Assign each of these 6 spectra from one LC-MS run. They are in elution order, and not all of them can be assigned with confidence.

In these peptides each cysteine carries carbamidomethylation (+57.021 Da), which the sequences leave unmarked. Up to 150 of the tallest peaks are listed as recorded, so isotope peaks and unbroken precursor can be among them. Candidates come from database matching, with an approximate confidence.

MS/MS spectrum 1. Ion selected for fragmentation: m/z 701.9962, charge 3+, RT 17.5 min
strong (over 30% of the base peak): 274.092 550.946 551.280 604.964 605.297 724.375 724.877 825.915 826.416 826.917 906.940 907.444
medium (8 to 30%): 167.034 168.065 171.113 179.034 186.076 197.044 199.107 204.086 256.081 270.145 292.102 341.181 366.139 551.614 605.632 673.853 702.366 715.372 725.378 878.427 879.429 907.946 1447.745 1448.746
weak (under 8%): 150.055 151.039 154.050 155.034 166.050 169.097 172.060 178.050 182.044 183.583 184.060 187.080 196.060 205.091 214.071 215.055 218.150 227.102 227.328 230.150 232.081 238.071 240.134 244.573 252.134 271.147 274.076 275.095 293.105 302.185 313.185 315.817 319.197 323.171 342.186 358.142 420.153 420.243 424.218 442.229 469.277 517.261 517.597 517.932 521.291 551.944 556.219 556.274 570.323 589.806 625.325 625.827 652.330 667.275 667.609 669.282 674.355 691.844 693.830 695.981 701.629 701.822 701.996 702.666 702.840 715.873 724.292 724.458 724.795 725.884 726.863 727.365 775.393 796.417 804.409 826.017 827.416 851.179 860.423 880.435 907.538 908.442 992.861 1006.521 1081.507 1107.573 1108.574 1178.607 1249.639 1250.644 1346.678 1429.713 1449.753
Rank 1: TPAATKPEMTTTAK with O-linked sugar of composition HexNAc1Hex1NeuAc1 (+656.228 Da) (unlocalised), 0.90
Observed mass: 2102.967 Da
Peaks accounted for:
mz,ion
168.065,HexNAc-2H2O
169.097,int PA
171.113,a2
186.076,HexNAc-H2O
187.080,HexNAc-H2O isotope
199.107,b2
204.086,HexNAc
205.091,HexNAc isotope
218.150,y2
227.102,int PE
230.150,int TK
240.134,int PAA
252.134,b3-18
270.145,b3
271.147,b3 isotope
274.092,NeuAc-H2O
275.095,NeuAc-H2O isotope
292.102,NeuAc
293.105,NeuAc isotope
313.185,a4
319.197,y3
323.171,b4-18
341.181,b4
342.186,b4 isotope
358.142,int PEM
366.139,HexHexNAc
420.243,y4
424.218,b5-18
442.229,b5
469.277,int PAATK
521.291,y5
550.946,Y1^3+
551.280,Y1^3+ isotope
551.614,Y1^3+ 2nd isotope
551.944,Y1^3+ 3rd isotope
556.274,b11-18^2+
570.323,b6
589.806,y11^2+
625.325,y12^2+
625.827,y12^2+ isotope
652.330,y6
673.853,y13^2+
674.355,y13^2+ isotope
701.996,parent^3+
724.375,Y0^2+
724.877,Y0^2+ isotope
725.378,Y0^2+ 2nd isotope
725.884,Y0^2+ 3rd isotope
796.417,b8
825.915,Y1^2+
826.416,Y1^2+ isotope
826.917,Y1^2+ 2nd isotope
827.416,Y1^2+ 3rd isotope
860.423,y8-18
878.427,y8
879.429,y8 isotope
880.435,y8 2nd isotope
1006.521,y9
1107.573,y10
1108.574,y10 isotope
1178.607,y11
1249.639,y12
1250.644,y12 isotope
1447.745,Y0
1448.746,Y0 isotope
1449.753,Y0 2nd isotope

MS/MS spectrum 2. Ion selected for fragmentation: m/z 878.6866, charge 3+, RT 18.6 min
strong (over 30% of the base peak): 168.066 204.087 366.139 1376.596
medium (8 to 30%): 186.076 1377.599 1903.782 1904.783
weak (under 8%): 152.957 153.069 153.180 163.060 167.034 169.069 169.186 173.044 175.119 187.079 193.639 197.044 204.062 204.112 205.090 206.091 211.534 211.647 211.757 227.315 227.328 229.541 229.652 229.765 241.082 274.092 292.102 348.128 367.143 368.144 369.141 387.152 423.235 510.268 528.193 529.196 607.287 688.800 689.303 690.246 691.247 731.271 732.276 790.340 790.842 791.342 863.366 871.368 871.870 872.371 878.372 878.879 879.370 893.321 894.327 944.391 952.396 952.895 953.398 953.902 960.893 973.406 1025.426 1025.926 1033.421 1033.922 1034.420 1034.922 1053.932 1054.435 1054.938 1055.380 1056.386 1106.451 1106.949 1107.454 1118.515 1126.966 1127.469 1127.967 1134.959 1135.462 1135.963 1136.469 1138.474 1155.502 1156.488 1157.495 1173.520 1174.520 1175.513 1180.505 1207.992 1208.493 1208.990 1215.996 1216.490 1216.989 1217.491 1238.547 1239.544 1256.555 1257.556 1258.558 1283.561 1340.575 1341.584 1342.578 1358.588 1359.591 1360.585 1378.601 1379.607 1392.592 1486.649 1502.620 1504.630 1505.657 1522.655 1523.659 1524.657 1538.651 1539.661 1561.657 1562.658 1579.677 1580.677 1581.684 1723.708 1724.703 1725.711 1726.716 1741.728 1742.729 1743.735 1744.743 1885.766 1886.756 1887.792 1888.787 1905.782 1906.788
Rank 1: no confident match
Observed mass: 2633.038 Da

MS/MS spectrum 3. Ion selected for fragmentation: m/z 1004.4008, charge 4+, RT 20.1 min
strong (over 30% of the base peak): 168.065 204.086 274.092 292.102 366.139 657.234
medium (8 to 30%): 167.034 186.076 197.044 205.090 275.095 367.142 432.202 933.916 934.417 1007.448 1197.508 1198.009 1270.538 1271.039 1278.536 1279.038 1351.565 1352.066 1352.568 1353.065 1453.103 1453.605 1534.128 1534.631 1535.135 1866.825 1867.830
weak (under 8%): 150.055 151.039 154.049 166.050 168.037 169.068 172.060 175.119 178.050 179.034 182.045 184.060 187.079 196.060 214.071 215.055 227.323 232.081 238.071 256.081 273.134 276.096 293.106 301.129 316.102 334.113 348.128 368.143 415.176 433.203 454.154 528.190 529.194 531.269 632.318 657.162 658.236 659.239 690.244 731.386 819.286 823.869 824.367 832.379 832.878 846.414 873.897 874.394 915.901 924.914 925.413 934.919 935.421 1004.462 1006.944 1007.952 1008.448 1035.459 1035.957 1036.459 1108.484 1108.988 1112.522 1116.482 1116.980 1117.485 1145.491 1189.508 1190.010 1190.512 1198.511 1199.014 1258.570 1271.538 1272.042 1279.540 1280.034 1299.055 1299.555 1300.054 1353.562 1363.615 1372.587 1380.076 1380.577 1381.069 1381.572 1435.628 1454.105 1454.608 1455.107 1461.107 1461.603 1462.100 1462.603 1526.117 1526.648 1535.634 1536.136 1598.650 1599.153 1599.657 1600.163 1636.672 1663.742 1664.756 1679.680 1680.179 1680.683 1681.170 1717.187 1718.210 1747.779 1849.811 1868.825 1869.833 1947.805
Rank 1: HYTN[Glycan:HexNAc4Hex5Fuc1NeuAc2]SSQDVTVPCR, 0.90
PTMs: an N-glycan of composition HexNAc4Hex5Fuc1NeuAc2 on N4
Calculated monoisotopic mass: 4013.5724 Da
Intensity explained: 66%
Observed mass: 4013.574 Da
Residues whose order the peaks leave open: H1-Y2, T3-Q7, P12-C13
Peaks accounted for:
mz,ion
168.065,HexNAc-2H2O
169.068,HexNAc-2H2O isotope
175.119,y1
186.076,HexNAc-H2O
187.079,HexNAc-H2O isotope
204.086,HexNAc
205.090,HexNAc isotope
273.134,a2
274.092,NeuAc-H2O
275.095,NeuAc-H2O isotope
276.096,NeuAc-H2O 2nd isotope
292.102,NeuAc
293.106,NeuAc isotope
301.129,b2
366.139,HexHexNAc
367.142,HexHexNAc isotope
368.143,HexHexNAc 2nd isotope
415.176,y3-17
432.202,y3
433.203,y3 isotope
528.190,Hex2HexNAc
529.194,Hex2HexNAc isotope
531.269,y4
632.318,y5
657.234,HexHexNAcNeuAc
658.236,HexHexNAcNeuAc isotope
659.239,HexHexNAcNeuAc 2nd isotope
731.386,y6
832.379,Y0^2+
832.878,Y0^2+ isotope
846.414,y7
933.916,Y1^2+
934.417,Y1^2+ isotope
934.919,Y1^2+ 2nd isotope
935.421,Y1^2+ 3rd isotope
1006.944,Y1+Fuc^2+
1007.448,Y1+Fuc^2+ isotope
1007.952,Y1+Fuc^2+ 2nd isotope
1008.448,Y1+Fuc^2+ 3rd isotope
1035.459,Y2^2+
1035.957,Y2^2+ isotope
1036.459,Y2^2+ 2nd isotope
1108.484,Y2+Fuc^2+
1108.988,Y2+Fuc^2+ isotope
1116.482,Y3^2+
1116.980,Y3^2+ isotope
1117.485,Y3^2+ 2nd isotope
1197.508,Y4^2+
1198.009,Y4^2+ isotope
1198.511,Y4^2+ 2nd isotope
1199.014,Y4^2+ 3rd isotope
1278.536,Y5^2+
1279.038,Y5^2+ isotope
1279.540,Y5^2+ 2nd isotope
1280.034,Y5^2+ 3rd isotope
1363.615,y12
1663.742,Y0
1664.756,Y0 isotope
1866.825,Y1
1867.830,Y1 isotope
1868.825,Y1 2nd isotope
1869.833,Y1 3rd isotope

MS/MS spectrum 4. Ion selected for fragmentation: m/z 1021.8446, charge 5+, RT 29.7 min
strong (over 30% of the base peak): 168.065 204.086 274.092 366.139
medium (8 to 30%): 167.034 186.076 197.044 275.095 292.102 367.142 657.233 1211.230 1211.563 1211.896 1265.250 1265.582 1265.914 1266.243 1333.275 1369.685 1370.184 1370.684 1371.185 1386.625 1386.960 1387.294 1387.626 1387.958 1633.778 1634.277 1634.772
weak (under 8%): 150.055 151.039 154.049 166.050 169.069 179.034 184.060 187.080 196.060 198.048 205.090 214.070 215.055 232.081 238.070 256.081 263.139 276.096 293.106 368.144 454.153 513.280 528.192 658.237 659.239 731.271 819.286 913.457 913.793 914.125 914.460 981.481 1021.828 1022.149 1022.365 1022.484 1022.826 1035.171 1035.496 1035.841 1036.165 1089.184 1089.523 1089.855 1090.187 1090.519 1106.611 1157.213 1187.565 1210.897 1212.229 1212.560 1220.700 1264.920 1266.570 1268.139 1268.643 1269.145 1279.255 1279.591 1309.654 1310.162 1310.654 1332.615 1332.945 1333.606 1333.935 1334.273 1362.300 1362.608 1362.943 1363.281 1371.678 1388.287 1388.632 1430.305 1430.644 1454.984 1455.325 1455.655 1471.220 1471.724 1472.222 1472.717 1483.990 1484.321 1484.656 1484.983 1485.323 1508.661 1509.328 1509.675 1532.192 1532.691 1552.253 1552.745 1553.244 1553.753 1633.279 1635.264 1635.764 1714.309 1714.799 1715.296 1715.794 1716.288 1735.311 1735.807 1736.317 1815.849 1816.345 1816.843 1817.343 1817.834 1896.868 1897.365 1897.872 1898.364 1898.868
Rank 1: VYIHPFHLVIHN[Glycan:HexNAc5Hex6NeuAc2]ESTCEQLAK, 0.90
PTMs: an N-glycan of composition HexNAc5Hex6NeuAc2 on N12
Calculated monoisotopic mass: 5104.1787 Da
Intensity explained: 60%
Observed mass: 5104.187 Da
Residues whose order the peaks leave open: V1-Y2, I3-H4, P5-V9, I10-K21
Peaks accounted for:
mz,ion
168.065,HexNAc-2H2O
169.069,HexNAc-2H2O isotope
186.076,HexNAc-H2O
187.080,HexNAc-H2O isotope
204.086,HexNAc
205.090,HexNAc isotope
263.139,b2
274.092,NeuAc-H2O
275.095,NeuAc-H2O isotope
276.096,NeuAc-H2O 2nd isotope
292.102,NeuAc
293.106,NeuAc isotope
366.139,HexHexNAc
367.142,HexHexNAc isotope
368.144,HexHexNAc 2nd isotope
513.280,b4
528.192,Hex2HexNAc
657.233,HexHexNAcNeuAc
658.237,HexHexNAcNeuAc isotope
659.239,HexHexNAcNeuAc 2nd isotope
913.457,Y1^3+
913.793,Y1^3+ isotope
914.125,Y1^3+ 2nd isotope
914.460,Y1^3+ 3rd isotope
1035.171,Y3^3+
1035.496,Y3^3+ isotope
1089.184,Y4^3+
1089.523,Y4^3+ isotope
1089.855,Y4^3+ 2nd isotope
1090.187,Y4^3+ 3rd isotope
1106.611,b9
1268.139,Y0^2+
1268.643,Y0^2+ isotope
1269.145,Y0^2+ 2nd isotope
1369.685,Y1^2+
1370.184,Y1^2+ isotope
1370.684,Y1^2+ 2nd isotope
1371.185,Y1^2+ 3rd isotope
1471.220,Y2^2+
1471.724,Y2^2+ isotope
1472.222,Y2^2+ 2nd isotope
1472.717,Y2^2+ 3rd isotope
1552.253,Y3^2+
1552.745,Y3^2+ isotope
1553.244,Y3^2+ 2nd isotope
1553.753,Y3^2+ 3rd isotope
1633.279,Y4^2+
1633.778,Y4^2+ isotope
1634.277,Y4^2+ 2nd isotope
1634.772,Y4^2+ 3rd isotope
1714.309,Y5^2+
1714.799,Y5^2+ isotope
1715.296,Y5^2+ 2nd isotope
1715.794,Y5^2+ 3rd isotope

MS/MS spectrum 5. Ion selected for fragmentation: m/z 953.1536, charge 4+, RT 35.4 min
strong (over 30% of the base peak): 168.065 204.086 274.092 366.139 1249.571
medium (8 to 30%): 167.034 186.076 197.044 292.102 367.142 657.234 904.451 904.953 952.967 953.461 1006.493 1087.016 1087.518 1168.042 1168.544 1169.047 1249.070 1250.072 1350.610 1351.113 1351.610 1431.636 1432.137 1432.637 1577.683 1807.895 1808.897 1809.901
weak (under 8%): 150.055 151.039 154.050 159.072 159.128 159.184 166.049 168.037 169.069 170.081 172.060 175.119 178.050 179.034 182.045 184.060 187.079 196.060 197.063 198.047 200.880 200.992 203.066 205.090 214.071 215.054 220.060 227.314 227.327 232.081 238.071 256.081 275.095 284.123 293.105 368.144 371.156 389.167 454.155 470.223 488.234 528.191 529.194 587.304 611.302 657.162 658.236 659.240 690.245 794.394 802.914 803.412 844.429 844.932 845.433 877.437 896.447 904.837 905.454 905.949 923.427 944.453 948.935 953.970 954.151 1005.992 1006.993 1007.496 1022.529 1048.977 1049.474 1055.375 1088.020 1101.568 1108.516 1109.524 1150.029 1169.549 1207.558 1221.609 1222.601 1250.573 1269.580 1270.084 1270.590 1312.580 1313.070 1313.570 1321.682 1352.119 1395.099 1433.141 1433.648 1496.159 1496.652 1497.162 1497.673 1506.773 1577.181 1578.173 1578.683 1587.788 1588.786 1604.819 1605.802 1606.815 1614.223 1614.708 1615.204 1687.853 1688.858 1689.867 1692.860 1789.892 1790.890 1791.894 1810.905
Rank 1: not identified
Observed mass: 3808.585 Da

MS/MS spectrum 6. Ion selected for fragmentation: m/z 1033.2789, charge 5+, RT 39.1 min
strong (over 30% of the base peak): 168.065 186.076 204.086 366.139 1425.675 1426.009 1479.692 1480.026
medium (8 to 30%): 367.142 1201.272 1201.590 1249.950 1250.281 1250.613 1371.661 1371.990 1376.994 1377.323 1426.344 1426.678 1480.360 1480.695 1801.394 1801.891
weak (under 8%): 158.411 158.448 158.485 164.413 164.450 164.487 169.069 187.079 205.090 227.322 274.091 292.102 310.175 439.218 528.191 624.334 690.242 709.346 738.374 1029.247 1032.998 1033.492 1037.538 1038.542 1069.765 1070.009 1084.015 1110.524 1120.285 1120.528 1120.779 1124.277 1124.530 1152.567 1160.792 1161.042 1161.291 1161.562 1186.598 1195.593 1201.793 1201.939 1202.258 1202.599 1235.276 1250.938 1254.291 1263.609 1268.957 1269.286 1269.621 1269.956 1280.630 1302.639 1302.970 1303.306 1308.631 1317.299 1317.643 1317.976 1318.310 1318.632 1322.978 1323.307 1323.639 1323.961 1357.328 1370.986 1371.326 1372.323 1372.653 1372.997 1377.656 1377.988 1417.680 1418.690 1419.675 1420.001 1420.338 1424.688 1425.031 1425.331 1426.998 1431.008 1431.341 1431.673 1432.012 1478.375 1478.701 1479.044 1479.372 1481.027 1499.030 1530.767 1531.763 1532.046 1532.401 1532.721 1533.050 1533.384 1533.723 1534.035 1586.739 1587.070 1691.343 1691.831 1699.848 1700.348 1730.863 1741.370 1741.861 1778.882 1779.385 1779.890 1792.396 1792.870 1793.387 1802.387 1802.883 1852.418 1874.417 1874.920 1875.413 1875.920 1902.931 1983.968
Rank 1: not identified
Observed mass: 5161.358 Da

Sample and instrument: Conditions of this sample: material: plasma. Proteins were digested with trypsin. The spectra were recorded with HCD fragmentation.